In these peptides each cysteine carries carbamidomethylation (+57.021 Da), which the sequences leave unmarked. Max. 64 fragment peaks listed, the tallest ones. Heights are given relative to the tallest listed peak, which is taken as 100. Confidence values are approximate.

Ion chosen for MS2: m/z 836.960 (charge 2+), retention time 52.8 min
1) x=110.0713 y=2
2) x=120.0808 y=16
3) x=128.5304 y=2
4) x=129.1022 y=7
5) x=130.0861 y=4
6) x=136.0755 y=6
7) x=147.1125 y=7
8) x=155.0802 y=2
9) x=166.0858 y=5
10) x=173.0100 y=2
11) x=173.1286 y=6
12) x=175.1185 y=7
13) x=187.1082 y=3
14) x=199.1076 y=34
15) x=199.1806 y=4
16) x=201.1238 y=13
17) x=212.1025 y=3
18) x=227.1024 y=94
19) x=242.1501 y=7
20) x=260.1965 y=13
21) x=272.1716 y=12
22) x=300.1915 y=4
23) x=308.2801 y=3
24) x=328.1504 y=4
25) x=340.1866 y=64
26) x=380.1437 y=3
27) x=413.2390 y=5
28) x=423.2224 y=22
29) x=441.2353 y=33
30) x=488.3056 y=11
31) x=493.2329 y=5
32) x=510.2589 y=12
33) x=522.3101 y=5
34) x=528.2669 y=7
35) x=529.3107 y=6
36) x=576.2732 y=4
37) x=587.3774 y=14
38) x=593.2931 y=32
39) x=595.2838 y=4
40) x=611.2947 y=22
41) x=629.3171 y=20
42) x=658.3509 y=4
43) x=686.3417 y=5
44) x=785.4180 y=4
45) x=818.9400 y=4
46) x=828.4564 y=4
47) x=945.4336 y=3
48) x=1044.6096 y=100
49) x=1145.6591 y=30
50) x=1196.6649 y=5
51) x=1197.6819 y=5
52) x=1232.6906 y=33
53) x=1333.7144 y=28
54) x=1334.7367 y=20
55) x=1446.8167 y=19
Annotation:
m/z 147.1125: y1
m/z 260.1965: y2
m/z 488.3056: y4
m/z 587.3774: y5
m/z 1044.6096: y9
m/z 1145.6591: y10
m/z 1232.6906: y11
m/z 1446.8167: y13
m/z 227.1024: b2
m/z 340.1866: b3
m/z 441.2353: b4
m/z 528.2669: b5
m/z 629.3171: b6
m/z 129.1022: y1-H2O
m/z 130.0861: y1-NH3
m/z 423.2224: b4-H2O
m/z 510.2589: b5-H2O
m/z 199.1076: a2
m/z 413.2390: a4
m/z 828.4564: precursor-NH3^2
m/z 212.1025: internal PN
m/z 120.0808: immonium F
Best candidate: PELTSTPNFVVEVIK - 99%
Intensity explained: 70% | From protein: Complement component 1 Q subcomponent-binding protein, mitochondrial (C1QBP, Q07021) | Position in protein: 160-174 | Measured neutral mass: 1671.905 Da | Order not shown by the fragments: P1-E2, P7-V10, E12-V13

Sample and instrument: Taxon: Homo sapiens. MS/MS fragmentation: HCD.